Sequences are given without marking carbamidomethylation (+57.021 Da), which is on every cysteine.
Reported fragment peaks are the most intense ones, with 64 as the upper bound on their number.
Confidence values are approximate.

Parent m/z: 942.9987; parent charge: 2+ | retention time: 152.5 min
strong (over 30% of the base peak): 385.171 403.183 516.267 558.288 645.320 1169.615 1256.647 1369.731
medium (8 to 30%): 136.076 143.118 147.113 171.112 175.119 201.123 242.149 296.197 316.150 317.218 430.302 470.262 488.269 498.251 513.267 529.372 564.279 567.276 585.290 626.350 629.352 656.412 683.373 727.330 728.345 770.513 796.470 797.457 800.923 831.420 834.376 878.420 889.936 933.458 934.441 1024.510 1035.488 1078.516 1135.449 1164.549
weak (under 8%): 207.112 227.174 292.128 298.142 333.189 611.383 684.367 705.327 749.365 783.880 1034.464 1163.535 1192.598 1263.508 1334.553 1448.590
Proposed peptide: ISDSIISPLQSVSPGGAEK
Confidence: 99%
Other contenders: n/a
Mods: none | Bonds covered: 10 of 18 | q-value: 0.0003 | Order not shown by the fragments: I1-S2, P8-Q10, S11-V12, P14-E18
Annotated peaks:
* 147.11 = y1
* 201.12 = b2
* 227.17 = int. II
* 242.15 = int. LQ
* 298.14 = b3-H2O
* 316.15 = b3
* 385.17 = b4-H2O
* 403.18 = b4
* 488.27 = a5
* 498.25 = b5-H2O
* 516.27 = b5
* 558.29 = y6
* 629.35 = b6
* 645.32 = y7
* 831.42 = y9
* 1169.62 = y12
* 1256.65 = y13
* 1369.73 = y14

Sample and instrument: Conditions of this sample: organism: Synechococcus; treatment: cyanophage infection. The protein sample was treated with trypsin for digestion. How were the spectra acquired? On Q Exactive, using HCD.